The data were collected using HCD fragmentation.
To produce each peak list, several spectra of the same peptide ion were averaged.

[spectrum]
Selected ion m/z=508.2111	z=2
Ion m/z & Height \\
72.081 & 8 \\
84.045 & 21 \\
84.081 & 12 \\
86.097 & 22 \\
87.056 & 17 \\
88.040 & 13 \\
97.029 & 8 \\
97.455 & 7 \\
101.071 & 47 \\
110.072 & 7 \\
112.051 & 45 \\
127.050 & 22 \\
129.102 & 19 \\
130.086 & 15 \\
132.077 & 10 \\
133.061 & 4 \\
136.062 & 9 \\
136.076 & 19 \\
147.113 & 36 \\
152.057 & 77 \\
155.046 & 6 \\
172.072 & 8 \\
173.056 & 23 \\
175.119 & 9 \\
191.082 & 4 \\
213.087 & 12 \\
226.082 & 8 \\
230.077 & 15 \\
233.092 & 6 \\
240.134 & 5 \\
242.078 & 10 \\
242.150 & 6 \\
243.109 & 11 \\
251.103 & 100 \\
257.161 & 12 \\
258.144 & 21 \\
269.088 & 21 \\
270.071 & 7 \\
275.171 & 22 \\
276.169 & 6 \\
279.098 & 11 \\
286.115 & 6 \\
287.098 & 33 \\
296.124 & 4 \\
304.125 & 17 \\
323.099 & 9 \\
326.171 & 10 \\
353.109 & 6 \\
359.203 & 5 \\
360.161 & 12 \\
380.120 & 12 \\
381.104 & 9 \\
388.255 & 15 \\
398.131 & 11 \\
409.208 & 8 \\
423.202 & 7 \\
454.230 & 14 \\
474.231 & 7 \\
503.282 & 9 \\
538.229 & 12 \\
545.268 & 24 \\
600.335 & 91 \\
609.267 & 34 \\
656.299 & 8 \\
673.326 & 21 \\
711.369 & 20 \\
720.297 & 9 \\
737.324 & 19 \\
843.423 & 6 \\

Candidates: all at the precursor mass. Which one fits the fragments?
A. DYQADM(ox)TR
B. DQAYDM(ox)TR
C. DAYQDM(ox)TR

A.

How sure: almost certain, 99%
Fragment ions: y1 175.119 | y2 276.169 | y3 423.202 | y4 538.229 | y5 609.267 | y6 737.324 | b2 279.098 | y3-CH4SO 359.203 | y4-CH4SO 474.231 | y5-CH4SO 545.268 | y6-CH4SO 673.326 | y6-NH3 720.297 | y6-H2O++ 360.161 | a1 88.040 | a2 251.103 | imm(Q-NH3) 84.045 | imm(Q) 101.071 | imm(Y) 136.076